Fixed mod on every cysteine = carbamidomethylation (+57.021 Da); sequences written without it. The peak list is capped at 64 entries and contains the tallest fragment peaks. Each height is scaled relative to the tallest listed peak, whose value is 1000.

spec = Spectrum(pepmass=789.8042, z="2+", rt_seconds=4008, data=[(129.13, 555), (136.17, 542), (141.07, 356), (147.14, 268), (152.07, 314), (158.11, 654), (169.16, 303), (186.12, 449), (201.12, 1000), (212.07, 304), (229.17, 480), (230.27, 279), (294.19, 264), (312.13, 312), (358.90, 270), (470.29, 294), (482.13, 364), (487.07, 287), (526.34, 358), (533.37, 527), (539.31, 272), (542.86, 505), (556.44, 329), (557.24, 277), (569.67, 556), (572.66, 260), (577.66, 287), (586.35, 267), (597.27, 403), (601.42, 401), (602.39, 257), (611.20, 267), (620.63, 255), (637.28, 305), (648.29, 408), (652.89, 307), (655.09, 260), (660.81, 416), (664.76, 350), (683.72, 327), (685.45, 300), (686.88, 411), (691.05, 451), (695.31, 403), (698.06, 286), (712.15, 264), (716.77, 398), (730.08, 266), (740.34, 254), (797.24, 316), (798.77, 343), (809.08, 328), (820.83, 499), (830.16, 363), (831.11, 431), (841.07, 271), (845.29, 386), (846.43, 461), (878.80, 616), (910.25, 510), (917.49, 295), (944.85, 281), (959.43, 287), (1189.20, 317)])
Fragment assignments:
y1 +K	147.14
y2 +M[Oxidation]	294.19
y4 +ST	482.13
y5 +D	597.27
y6 +D	712.15
y7 +E	841.07
y12^2	740.34
b2 +VE	229.17
y1-18	129.13
y8-98	910.25
a2	201.12
Peptide call: VEDNLS[Phospho]EDDSTM[Oxidation]K (99%)
Mods: phosphorylation on S6 and oxidation on M12; Formula: C58H96N15O32PS; Mass error: +8.5 ppm; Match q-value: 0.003; Species: Saccharomyces cerevisiae; Stretches of unproven order: D3-S6, S10-T11

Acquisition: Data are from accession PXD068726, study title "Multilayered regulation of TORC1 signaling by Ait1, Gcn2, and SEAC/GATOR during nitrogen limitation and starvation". Sample organism: Saccharomyces cerevisiae. The digesting enzyme was trypsin. The peptides were measured on Orbitrap Fusion Lumos. Fragments were measured at unit resolution, so match them within 0.5 m/z.